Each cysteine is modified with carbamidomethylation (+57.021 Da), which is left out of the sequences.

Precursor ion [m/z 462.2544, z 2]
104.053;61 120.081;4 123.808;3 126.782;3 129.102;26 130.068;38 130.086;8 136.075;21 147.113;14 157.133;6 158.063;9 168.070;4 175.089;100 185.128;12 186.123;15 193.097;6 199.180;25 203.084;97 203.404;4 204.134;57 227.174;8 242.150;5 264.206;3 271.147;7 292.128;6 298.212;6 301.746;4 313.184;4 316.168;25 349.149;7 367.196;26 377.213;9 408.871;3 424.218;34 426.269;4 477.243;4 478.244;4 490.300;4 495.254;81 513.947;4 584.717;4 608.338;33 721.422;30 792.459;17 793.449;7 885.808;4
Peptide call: MALIAGYGK
Posterior probability: 99%
Modified residues: none
Error: -0.4 ppm
Backbone bonds with an ion: 8 of 8
Protein match: Lipid-binding protein (DASC09_013650, A0AAV5QI27)
Precursor neutral mass: 922.494 Da
Peak assignments:
104.053;61 [imm(M)] 120.081;4 [none] 123.808;3 [none] 126.782;3 [none] 129.102;26 [y(1)-H2O+] 130.068;38 [none] 130.086;8 [y(1)-NH3+] 136.075;21 [imm(Y)] 147.113;14 [y(1)+] 157.133;6 [internal AL-CO] 158.063;9 [none] 168.070;4 [none] 175.089;100 [a(2)+] 185.128;12 [internal AL] 186.123;15 [y(2)-H2O+] 193.097;6 [none] 199.180;25 [internal LI-CO] 203.084;97 [b(2)+] 203.404;4 [none] 204.134;57 [y(2)+] 227.174;8 [internal LI] 242.150;5 [internal IAG] 264.206;3 [none] 271.147;7 [none] 292.128;6 [internal AGY] 298.212;6 [internal ALI] 301.746;4 [none] 313.184;4 [none] 316.168;25 [b(3)+] 349.149;7 [internal AGYG] 367.196;26 [y(3)+] 377.213;9 [none] 408.871;3 [none] 424.218;34 [y(4)+] 426.269;4 [none] 477.243;4 [none] 478.244;4 [none] 490.300;4 [none] 495.254;81 [y(5)+] 513.947;4 [none] 584.717;4 [none] 608.338;33 [y(6)+] 721.422;30 [y(7)+] 792.459;17 [y(8)+] 793.449;7 [none] 885.808;4 [none]

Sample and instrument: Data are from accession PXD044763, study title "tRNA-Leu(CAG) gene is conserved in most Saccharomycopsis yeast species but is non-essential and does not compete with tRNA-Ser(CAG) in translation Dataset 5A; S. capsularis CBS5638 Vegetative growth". The sample was obtained from Saccharomycopsis capsularis. Cells scraped from YPD agar; Preomics iST lysis, LysC/trypsin digestion, with or without iST column fractionation; C18 nanoLC (60 or 180 min gradient) on Q Exactive, data-dependent top-12 HCD. Sample conditions: strain: CBS5638; material: cells; time: 3 days (vegetative growth); medium: YPD agar. enzyme=trypsin. Run on Q Exactive, fragmented with HCD.